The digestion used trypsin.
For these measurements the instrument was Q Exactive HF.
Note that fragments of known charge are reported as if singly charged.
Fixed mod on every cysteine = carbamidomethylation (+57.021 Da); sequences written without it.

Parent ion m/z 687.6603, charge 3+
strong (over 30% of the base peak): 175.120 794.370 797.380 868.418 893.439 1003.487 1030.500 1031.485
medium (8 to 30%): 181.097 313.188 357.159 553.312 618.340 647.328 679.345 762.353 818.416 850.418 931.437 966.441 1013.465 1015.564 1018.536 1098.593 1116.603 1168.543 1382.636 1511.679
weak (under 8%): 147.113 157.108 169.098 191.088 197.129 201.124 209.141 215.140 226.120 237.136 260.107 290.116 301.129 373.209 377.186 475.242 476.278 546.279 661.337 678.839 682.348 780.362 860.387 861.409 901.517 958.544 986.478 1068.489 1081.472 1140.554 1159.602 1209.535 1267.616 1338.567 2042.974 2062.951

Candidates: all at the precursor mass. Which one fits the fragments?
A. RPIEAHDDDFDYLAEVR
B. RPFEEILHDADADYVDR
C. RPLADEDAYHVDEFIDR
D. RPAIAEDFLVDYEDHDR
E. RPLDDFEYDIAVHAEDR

(C)
Totals of matched b and y ions: 2 for A, 1 for B, 14 for C, 1 for D and 2 for E.

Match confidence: very strong
Assigned peaks: b9 at 1031.485; y7 at 893.439; y6 at 794.370; y8 at 1030.500; b8 at 868.418; y1 at 175.120; b7 at 797.380; a9 at 1003.487; y5 at 679.345; b10 at 1168.543; b12 at 1382.636; b13 at 1511.679; b5 at 553.312; b9-18 at 1013.465; a10 at 1140.554; b2-17 at 237.136; b11 at 1267.616; b6 at 682.348; y1-18 at 157.108; int(YH) at 301.129; b7-17 at 780.362; y5-18 at 661.337